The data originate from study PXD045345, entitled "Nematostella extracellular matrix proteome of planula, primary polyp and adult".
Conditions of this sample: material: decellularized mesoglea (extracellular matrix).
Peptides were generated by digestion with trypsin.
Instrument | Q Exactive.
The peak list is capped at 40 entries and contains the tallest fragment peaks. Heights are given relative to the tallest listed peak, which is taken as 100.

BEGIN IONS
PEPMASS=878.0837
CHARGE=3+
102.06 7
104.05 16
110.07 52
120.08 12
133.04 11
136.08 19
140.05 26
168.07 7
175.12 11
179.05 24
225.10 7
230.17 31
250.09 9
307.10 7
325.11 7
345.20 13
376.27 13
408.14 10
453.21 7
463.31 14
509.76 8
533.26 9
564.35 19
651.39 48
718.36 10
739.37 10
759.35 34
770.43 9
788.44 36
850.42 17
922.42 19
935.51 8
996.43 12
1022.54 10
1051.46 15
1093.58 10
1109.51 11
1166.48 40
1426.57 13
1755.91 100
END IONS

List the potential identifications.
[TMT6plex]-DMGPEYEDMELASFHSTSK[TMT6plex]
Confidence: 99%

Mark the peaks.
- 102.06: imm E
- 104.05: imm M
- 110.07: imm H
- 120.08: imm F
- 136.08: imm Y
- 225.10: internal HS
- 230.17: intact tag
- 345.20: b(1)
- 376.27: y(1)
- 408.14: internal YED
- 463.31: y(2)
- 533.26: b(3)
- 564.35: y(3)
- 651.39: y(4)
- 759.35: b(5)
- 770.43: y(5)-H2O
- 788.44: y(5)
- 922.42: b(6)
- 935.51: y(6)
- 1022.54: y(7)
- 1051.46: b(7)
- 1093.58: y(8)
- 1166.48: b(8)
- 1426.57: b(10)

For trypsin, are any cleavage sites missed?
No.

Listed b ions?
b1, b3, b5, b6, b7, b8 and b10.

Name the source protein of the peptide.
alanine transaminase (NEMVEDRAFT_v1g236165, A7T0S1), residues 295 to 313.

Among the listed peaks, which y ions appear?
y1, y2, y3, y4, y5, y6, y7 and y8.